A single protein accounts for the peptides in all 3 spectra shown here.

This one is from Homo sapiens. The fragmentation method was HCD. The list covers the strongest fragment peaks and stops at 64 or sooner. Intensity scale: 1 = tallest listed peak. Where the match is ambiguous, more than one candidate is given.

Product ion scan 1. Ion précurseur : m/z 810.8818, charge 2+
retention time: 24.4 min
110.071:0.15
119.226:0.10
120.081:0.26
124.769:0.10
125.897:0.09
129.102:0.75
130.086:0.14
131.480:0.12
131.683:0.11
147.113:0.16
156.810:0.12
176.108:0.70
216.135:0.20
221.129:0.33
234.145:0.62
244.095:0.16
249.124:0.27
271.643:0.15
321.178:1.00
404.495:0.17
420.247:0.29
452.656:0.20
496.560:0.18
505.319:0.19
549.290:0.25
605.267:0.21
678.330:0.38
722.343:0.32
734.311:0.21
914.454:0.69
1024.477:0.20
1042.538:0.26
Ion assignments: 147.113 = y1 +K | 234.145 = y2 +S | 321.178 = y3 +S | 420.247 = y4 +V | 549.290 = y5 +E | 678.330 = y6 +E | 914.454 = y8 +HV | 249.124 = b2 +FT | 129.102 = y1-H2O | 130.086 = y1-NH3 | 216.135 = y2-H2O | 221.129 = a2 | 244.095 = internal-DQ | 110.071 = immonium H | 120.081 = immonium F
Match: FTSDQGAHVEEVSSK, 99%

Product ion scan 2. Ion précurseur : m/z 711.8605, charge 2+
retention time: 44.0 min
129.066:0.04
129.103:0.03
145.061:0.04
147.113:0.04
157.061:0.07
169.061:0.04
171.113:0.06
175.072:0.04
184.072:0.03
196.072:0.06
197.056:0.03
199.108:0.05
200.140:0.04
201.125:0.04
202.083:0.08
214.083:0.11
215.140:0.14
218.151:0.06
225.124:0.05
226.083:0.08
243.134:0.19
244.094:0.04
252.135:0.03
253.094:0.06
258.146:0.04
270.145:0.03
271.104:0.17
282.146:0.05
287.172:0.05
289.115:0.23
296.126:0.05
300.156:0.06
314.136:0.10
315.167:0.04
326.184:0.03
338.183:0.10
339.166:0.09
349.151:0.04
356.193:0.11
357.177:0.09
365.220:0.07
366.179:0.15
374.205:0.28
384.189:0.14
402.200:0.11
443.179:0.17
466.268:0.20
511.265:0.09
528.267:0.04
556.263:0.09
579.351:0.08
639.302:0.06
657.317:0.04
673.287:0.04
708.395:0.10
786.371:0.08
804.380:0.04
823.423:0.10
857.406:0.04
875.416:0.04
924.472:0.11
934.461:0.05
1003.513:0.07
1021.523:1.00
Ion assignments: 147.113 = y1 +K | 218.151 = y2 +A | 365.220 = y3 +F | 466.268 = y4 +T | 579.351 = y5 +I | 708.395 = y6 +E | 823.423 = y7 +D | 924.472 = y8 +T | 1021.523 = y9 +P | 511.265 = y9²⁺ | 175.072 = b2 +SS | 289.115 = b4 +GG | 402.200 = b5 +L | 129.103 = y1-H2O | 200.140 = y2-H2O | 201.125 = y2-NH3 | 1003.513 = y9-H2O | 157.061 = b2-H2O | 214.083 = b3-H2O | 271.104 = b4-H2O | 384.189 = b5-H2O | 374.205 = a5 | 145.061 = internal-SG | 171.113 = internal-GL | 184.072 = internal-SGG-H2O | 199.108 = internal-PT | 202.083 = internal-SGG | 215.140 = internal-IT | 225.124 = internal-EI-H2O | 243.134 = internal-EI | 296.126 = internal-PTD-H2O | 314.136 = internal-PTD | 315.167 = internal-SGGL | 443.179 = internal-PTDE | 556.263 = internal-PTDEI
Match: SSGGLPTDEITFAK, 99%

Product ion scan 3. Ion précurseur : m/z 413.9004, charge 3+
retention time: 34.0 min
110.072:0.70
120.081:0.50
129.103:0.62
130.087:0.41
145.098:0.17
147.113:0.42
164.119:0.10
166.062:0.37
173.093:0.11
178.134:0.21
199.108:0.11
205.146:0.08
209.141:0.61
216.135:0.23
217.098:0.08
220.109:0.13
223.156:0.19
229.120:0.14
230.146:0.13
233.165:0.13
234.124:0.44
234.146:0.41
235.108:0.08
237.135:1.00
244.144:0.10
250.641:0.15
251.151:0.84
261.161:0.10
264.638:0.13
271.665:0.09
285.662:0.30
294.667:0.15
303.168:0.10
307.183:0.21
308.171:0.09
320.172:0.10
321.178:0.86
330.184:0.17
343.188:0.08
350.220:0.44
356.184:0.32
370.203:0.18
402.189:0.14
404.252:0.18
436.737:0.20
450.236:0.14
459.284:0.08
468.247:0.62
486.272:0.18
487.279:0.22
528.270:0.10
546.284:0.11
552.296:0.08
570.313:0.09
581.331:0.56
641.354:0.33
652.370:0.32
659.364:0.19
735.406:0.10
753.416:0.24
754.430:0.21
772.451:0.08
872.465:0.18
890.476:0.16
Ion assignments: 147.113 = y1 +K | 234.146 = y2 +S | 321.178 = y3 +S | 468.247 = y4 +F | 581.331 = y5 +L | 652.370 = y6 +A | 753.416 = y7 +T | 890.476 = y8 +H | 251.151 = b2 +LH | 350.220 = b3 +V | 487.279 = b4 +H | 244.144 = b4²⁺ | 294.667 = b5²⁺ +T | 659.364 = b6 +A | 330.184 = b6²⁺ | 772.451 = b7 +L | 129.103 = y1-H2O | 130.087 = y1-NH3 | 216.135 = y2-H2O | 303.168 = y3-H2O | 450.236 = y4-H2O | 735.406 = y7-H2O | 872.465 = y8-H2O | 436.737 = y8-H2O²⁺ | 486.272 = y9-H2O²⁺ | 570.313 = b5-H2O | 285.662 = b5-H2O²⁺ | 641.354 = b6-H2O | 223.156 = a2 | 459.284 = a4 | 145.098 = internal-TA-CO | 173.093 = internal-TA | 209.141 = internal-HV-CO | 217.098 = internal-FS-H2O | 233.165 = internal-LF-CO | 235.108 = internal-FS | 237.135 = internal-HV | 261.161 = internal-LF | 110.072 = immonium H | 120.081 = immonium F
Match: LHVHTALFSSK, 99%

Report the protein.
Steryl-sulfatase (STS, P08842).

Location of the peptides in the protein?
SSGGLPTDEITFAK (107-120), LHVHTALFSSK (287-297), FTSDQGAHVEEVSSK (339-353).

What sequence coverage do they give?
Residue count: 40 covered of 583 total (7%).